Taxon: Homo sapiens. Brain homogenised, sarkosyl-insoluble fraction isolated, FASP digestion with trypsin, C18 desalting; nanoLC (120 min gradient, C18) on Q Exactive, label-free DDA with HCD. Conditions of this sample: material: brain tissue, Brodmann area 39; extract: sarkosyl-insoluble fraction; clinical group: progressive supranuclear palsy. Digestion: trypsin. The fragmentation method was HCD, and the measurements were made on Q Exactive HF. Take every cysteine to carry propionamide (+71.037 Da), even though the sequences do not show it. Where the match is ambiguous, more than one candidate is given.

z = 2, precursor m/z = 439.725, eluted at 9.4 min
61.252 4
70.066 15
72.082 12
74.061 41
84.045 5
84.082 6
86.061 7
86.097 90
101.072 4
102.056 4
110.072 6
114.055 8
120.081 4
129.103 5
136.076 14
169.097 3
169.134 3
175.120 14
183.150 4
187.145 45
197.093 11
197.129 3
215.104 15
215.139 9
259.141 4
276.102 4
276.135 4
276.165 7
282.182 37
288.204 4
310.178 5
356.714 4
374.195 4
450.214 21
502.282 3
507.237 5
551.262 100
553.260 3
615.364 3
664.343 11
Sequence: (ac)-ATITCTR
How sure: 99%
Modified residues: acetylation on the N-terminus
Elemental formula: C35H63N11O13S
Calculated monoisotopic mass: 877.4328 Da
Intensity explained: 73%
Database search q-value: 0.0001
Protein's organism: Homo sapiens
Order taken from the database: none
Peak annotations: 175.120 = y1, 276.165 = y2, 450.214 = y3, 551.262 = y4, 276.135 = y4 2+, 664.343 = y5, 114.055 = b1, 215.104 = b2, 259.141 = y2-NH3, 374.195 = y6-H2O 2+, 197.093 = b2-H2O, 310.178 = b3-H2O, 86.061 = a1, 187.145 = int. TI-CO, 197.129 = int. TI-H2O, 215.139 = int. TI, 276.102 = int. TC, 74.061 = Imm-T, 86.097 = Imm-L/I